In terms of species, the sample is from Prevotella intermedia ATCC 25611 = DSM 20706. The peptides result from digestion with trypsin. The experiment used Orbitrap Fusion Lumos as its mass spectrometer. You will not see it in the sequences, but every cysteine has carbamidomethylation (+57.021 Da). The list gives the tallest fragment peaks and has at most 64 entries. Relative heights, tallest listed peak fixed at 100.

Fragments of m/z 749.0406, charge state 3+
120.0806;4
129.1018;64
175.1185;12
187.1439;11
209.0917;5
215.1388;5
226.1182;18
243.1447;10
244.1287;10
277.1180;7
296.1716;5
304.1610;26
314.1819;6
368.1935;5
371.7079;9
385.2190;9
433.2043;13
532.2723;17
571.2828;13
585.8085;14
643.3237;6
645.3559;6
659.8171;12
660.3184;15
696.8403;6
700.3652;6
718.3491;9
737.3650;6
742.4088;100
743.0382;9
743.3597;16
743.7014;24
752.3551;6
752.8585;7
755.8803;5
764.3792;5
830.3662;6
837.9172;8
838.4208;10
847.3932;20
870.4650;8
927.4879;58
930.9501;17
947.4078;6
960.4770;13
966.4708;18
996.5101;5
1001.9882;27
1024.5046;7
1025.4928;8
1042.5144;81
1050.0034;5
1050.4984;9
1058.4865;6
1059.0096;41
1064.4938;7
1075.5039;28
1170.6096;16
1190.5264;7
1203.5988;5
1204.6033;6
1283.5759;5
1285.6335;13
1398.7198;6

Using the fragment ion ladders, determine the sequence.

For precursor m/z 749.0406 and charge 3+: neutral mass 2244.100 Da.

The y series goes from the C-terminus, and its starting value is water plus a proton (19.018):
y1 175.1185: +156.1007 = R
y2 304.1610: +129.0425 = E
y3 433.2043: +129.0433 = E
y4 532.2723: +99.0680 = V
y5 645.3559: +113.0836 = L/I
y6 742.4088: +97.0529 = P
y7 870.4650: +128.0562 = Q
y8 927.4879: +57.0229 = G
y9 1042.5144: +115.0265 = maybe D
y10 1170.6096: +128.0952 = K
y11 1285.6335: +115.0239 = D
y12 1398.7198: +113.0863 = L/I
Beyond the last y ion, up to the whole peptide (MH+): 846.39 = a stretch of undetermined residues

The b ladder begins at 1.007 (a proton) and is read from the N-terminus:
b2 243.1447: +242.1374 = a gap that could be E + L/I, or K + N
b3 314.1819: +71.0372 = A
b4 385.2190: +71.0371 = A
b(n) 571.2828: +186.0638 = a gap that could be W, or A + D, or E + G
b(n) 718.3491: +147.0663 = F
b(n) 847.3932: +129.0441 = E
b(n) 960.4770: +113.0838 = L/I
b(n) 1075.5039: +115.0269 = D
b(n) 1203.5988: +128.0949 = K

Result: [gap 242.1374]AA[gap 186.0638]FELDK[gap 115.0265]GQPLVEER, incomplete where a mass is shown. Leu and Ile weigh the same, so both are written L.

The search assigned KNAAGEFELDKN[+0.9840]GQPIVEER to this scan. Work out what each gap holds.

KN accounts for the 242.1374 gap (calc. 242.138).
GE accounts for the 186.0638 gap (calc. 186.064).
N[+0.9840] accounts for the 115.0265 gap (calc. 115.027).
Whole peptide: calculated 2244.102 Da, measured 2244.100.

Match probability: 99%
Peak identities:
120.0806: immonium F
175.1185: y1
226.1182: b2-NH3
243.1447: b2
244.1287: int. DK
277.1180: int. EF
296.1716: b3-H2O
304.1610: y2
314.1819: b3
368.1935: b4-NH3
371.7079: y6 2+
385.2190: b4
433.2043: y3
532.2723: y4
571.2828: b6
585.8085: y10 2+
643.3237: y11 2+
645.3559: y5
659.8171: b12 2+
660.3184: b12 2+ isotope
718.3491: b7
742.4088: y6
743.0382: prec-H2O 3+
743.3597: prec-NH3 3+
752.3551: b14 2+
752.8585: b14 2+ isotope
764.3792: y13 2+
830.3662: b8-NH3
837.9172: y14 2+
838.4208: y14 2+ isotope
847.3932: b8
870.4650: y7
927.4879: y8
930.9501: y16 2+
960.4770: b9
966.4708: y17 2+
1001.9882: y18 2+
1024.5046: y9-H2O
1025.4928: y9-NH3
1042.5144: y9
1050.0034: y19-H2O 2+
1050.4984: y19-NH3 2+
1058.4865: b10-NH3
1059.0096: y19 2+
1075.5039: b10
1170.6096: y10
1203.5988: b11
1204.6033: b11 isotope
1285.6335: y11
1398.7198: y12